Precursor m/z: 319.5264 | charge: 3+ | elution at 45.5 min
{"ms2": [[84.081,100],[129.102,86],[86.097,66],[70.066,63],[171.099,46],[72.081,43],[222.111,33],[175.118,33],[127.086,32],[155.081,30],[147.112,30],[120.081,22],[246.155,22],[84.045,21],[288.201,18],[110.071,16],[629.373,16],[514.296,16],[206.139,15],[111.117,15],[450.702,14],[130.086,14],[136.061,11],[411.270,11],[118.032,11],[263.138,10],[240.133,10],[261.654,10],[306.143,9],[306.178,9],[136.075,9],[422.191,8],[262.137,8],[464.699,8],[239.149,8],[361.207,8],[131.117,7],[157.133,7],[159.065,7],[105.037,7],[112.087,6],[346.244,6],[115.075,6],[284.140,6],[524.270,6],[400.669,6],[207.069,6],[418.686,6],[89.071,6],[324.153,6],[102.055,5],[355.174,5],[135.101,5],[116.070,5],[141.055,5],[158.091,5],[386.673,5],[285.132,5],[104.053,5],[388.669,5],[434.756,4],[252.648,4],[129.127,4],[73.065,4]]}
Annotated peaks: 147.112: y1 +K | 346.244: y3 +AK | 629.373: y5 +PW | 129.102: y1-H2O | 130.086: y1-NH3 | 434.756: y7-NH3²⁺ | 70.066: imm. P | 84.045: imm. Q-NH3 | 84.081: imm. K-NH3
Match: AQKPWAKK
Reliability: probable
Elemental formula: C45H73N13O10; Calculated mass: 955.5603 Da; Error: -3.1 ppm; Backbone bonds with an ion: 3 of 7; Neutral mass: 955.557 Da

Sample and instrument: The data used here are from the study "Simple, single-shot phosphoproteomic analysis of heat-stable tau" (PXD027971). The study's record names Macaca mulatta and Rattus norvegicus. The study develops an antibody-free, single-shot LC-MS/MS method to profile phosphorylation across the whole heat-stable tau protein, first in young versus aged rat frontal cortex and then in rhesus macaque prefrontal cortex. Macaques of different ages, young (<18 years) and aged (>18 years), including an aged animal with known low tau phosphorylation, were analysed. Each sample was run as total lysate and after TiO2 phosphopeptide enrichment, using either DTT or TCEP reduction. The sample: material: dorsolateral prefrontal cortex; time: 25.3 years of age; age group: aged; extract: heat-stable fraction, total lysate (unenriched). Peptides were produced with trypsin as the protease. Source instrument: Q Exactive.